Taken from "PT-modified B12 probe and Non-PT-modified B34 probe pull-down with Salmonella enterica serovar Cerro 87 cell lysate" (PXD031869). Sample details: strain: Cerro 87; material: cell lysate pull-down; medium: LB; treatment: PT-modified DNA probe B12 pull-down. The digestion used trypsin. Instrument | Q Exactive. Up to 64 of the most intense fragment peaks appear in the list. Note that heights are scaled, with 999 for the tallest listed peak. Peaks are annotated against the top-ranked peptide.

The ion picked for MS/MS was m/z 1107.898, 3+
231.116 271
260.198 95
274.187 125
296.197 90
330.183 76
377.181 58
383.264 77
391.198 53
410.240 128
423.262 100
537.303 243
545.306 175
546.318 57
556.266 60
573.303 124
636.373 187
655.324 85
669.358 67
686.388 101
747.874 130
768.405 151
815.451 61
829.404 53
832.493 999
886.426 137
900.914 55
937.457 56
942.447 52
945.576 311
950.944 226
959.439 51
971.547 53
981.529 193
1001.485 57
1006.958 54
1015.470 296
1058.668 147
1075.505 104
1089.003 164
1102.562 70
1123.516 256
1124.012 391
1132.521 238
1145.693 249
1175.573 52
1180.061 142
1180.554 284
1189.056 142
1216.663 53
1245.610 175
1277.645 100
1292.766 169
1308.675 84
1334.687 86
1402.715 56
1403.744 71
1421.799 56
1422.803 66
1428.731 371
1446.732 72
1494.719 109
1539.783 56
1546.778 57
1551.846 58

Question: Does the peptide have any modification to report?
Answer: No, none to report.

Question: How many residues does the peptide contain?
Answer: A total of 29 residues.

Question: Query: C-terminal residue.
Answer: The residue is lysine (K).

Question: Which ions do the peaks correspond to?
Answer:
| m/z | ion |
|---|---|
| 260.20 | y2 |
| 423.26 | y3 |
| 537.30 | y4 |
| 636.37 | y5 |
| 832.49 | y7 |
| 945.58 | y8 |
| 1058.67 | y9 |
| 1145.69 | y10 |
| 1292.77 | y11 |
| 1421.80 | y12 |
| 1277.65 | y22++ |
| 1402.72 | y24++ |
| 231.12 | b2 |
| 330.18 | b3 |
| 655.32 | b6 |
| 768.41 | b7 |
| 981.53 | b9 |
| 1308.68 | b12 |
| 747.87 | b14++ |
| 829.40 | b15++ |
| 886.43 | b16++ |
| 950.94 | b17++ |
| 1015.47 | b18++ |
| 1089.00 | b19++ |
| 1132.52 | b20++ |
| 1189.06 | b21++ |
| 1245.61 | b22++ |
| 1006.96 | b18-NH3++ |
| 1123.52 | b20-H2O++ |
| 1124.01 | b20-NH3++ |
| 1180.06 | b21-H2O++ |
| 1180.55 | b21-NH3++ |
| 296.20 | internal-PVV |
| 377.18 | internal-VNY |
| 391.20 | internal-NYL |
| 410.24 | internal-PVVN |
| 573.30 | internal-PVVNY |
| 686.39 | internal-PVVNYL |
| 1422.80 | y12 iso1 |

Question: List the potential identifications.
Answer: {"VMVTSHLGRPTEGEYNEEFSLLPVVNYLK": "near certain"}

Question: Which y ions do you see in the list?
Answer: y2, y3, y4, y5, y7, y8, y9, y10, y11, y12, y22 and y24.

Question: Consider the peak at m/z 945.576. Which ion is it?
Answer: The m/z 945.576 peak is y8, meaning the last 8 residues (LPVVNYLK), charge 1+.